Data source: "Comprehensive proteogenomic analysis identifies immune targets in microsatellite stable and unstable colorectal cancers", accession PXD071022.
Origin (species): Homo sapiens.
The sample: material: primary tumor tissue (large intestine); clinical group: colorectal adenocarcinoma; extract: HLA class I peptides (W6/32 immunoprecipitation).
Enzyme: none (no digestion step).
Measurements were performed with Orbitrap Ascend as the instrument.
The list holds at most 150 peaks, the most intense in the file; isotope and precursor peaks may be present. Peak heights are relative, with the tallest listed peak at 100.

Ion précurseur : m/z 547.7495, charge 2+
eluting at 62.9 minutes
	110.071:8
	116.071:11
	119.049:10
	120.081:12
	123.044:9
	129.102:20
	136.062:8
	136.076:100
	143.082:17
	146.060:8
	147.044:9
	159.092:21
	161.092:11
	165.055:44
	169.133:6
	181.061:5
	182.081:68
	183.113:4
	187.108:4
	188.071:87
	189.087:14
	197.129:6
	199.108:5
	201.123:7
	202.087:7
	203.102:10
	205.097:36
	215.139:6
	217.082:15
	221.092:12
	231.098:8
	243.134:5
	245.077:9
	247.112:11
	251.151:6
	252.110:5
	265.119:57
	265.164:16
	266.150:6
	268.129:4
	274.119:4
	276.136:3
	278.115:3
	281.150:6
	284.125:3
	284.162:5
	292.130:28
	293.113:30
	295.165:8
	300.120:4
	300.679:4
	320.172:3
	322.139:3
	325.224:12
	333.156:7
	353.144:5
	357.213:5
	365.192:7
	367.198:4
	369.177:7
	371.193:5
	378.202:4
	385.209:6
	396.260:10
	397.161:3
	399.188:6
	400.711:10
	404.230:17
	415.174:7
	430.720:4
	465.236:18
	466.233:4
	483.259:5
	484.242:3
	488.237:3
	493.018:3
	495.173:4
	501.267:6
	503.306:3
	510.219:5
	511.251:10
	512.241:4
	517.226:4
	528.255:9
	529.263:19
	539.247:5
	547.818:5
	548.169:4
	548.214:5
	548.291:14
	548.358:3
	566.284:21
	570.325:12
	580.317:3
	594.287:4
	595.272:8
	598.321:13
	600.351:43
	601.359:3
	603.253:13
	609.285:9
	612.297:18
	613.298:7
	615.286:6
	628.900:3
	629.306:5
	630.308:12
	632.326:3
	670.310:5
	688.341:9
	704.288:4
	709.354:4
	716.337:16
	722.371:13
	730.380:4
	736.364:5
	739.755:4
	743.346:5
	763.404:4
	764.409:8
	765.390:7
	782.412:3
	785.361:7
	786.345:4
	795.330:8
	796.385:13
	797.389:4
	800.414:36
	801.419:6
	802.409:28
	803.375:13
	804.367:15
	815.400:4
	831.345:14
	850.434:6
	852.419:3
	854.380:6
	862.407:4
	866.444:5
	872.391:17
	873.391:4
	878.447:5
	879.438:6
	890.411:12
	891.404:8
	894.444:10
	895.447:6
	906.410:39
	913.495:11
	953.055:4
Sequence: STYNHLSSW, 99%
Modifications: none | Theoretical neutral mass: 1093.4829 Da | Backbone bonds with an ion: 7 of 8 | From protein: Ras-related protein Rab-14 (RAB14, P61106) | Position in protein: 97-105 | Protein's organism: Homo sapiens | Neutral mass: 1093.484 Da | Order not fixed by the main ion series: S1-T2
Annotation: 205.097 is y1; 292.130 is y2; 629.306 is y5; 743.346 is y6; 906.410 is y7; 189.087 is b2; 603.253 is b5; 716.337 is b6; 803.375 is b7; 274.119 is y2-H2O; 785.361 is b7-H2O; 786.345 is b7-NH3; 872.391 is b8-H2O; 161.092 is a2; 688.341 is a6; 365.192 is int. NHL; 415.174 is int. YNH; 528.255 is int. YNHL; 110.071 is H immonium; 136.076 is Y immonium; 159.092 is W immonium; 873.391 is b8-H2O isotope